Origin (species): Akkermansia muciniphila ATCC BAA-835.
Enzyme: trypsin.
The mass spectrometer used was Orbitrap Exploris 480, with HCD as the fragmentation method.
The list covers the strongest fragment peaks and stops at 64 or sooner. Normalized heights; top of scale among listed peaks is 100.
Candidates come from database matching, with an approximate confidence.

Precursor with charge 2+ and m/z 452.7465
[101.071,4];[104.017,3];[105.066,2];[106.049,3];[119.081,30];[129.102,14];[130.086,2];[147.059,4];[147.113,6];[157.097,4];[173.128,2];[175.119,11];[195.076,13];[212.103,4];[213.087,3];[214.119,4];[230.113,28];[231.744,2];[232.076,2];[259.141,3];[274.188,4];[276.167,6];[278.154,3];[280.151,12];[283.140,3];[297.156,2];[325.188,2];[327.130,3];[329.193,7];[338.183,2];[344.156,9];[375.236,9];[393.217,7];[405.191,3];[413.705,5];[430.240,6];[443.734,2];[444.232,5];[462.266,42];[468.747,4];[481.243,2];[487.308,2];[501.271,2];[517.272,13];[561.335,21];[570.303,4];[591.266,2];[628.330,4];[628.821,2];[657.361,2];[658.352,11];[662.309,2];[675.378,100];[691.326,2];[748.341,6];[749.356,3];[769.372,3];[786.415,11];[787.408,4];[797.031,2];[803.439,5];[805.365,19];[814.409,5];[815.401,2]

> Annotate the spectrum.
175.119: y1, 276.167: y2, 375.236: y3, 462.266: y4, 561.335: y5, 675.378: y6, 803.439: y7, 230.113: b2, 344.156: b3, 259.141: y2-17, 658.352: y6-17, 786.415: y7-17, 393.217: y7-18^2, 212.103: b2-18, 213.087: b2-17, 327.130: b3-17, 444.232: parent-17^2, 214.119: NV internal, 101.071: imm(Q)

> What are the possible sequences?
TQNVSVTR (0.99)

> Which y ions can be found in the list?
y1, y2, y3, y4, y5, y6 and y7.

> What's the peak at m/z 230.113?
That peak, m/z 230.113, is b2: the first 2 residues (TQ), charge 1+.

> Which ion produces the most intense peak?
Identity of m/z 675.378: y6 - the last 6 residues (NVSVTR), charge 1+.

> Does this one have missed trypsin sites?
Zero.